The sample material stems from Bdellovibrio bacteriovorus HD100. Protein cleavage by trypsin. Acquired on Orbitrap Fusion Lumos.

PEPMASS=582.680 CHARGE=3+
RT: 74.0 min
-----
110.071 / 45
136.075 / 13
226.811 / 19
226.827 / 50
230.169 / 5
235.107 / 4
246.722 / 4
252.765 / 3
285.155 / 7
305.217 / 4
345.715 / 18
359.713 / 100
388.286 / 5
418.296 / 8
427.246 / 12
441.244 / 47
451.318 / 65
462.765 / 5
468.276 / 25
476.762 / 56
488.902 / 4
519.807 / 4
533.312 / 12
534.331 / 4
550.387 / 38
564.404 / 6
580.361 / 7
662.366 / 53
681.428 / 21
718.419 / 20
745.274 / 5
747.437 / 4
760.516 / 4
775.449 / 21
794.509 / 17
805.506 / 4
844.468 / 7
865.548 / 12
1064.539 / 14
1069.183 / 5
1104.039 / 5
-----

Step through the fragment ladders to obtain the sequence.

Since the precursor at m/z 582.680 has charge 3+, its neutral mass is 1745.018 Da.

y series, C-terminal residue first, counted from water plus a proton (19.018):
y1 451.318: +432.300 = K(+304.21)
y2 550.387: +99.069 = V
y3 681.428: +131.041 = M
y4 794.509: +113.081 = L/I
y5 865.548: +71.039 = A
MH+ minus the last y ion: 880.48 = an unread stretch

Starting from a proton (1.007), the b series reads from the N-terminus:
b1 468.276: +467.269 = Y with the terminal +304.21
b3 718.419: +250.143 = tentatively H + L/I, order unknown

The complement of y 865.548 lies 163.07 from b 718.419: Y

Partial sequence: (+304.21)-Y<250.143>YALMVK(+304.21). Read L as L or I.

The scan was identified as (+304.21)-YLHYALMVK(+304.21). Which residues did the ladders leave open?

250.143: LH, 250.143 by calculation
Its calculated mass is 1745.020 Da, and the precursor gives 1745.018.

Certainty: confident
Fragment ions: 359.713 = b3++; 451.318 = y1; 476.762 = b5++; 441.244 = b4++; 110.071 = immonium H; 550.387 = y2; 468.276 = b1; 681.428 = y3; 718.419 = b3; 794.509 = y4; 136.075 = immonium Y; 865.548 = y5; 235.107 = int YA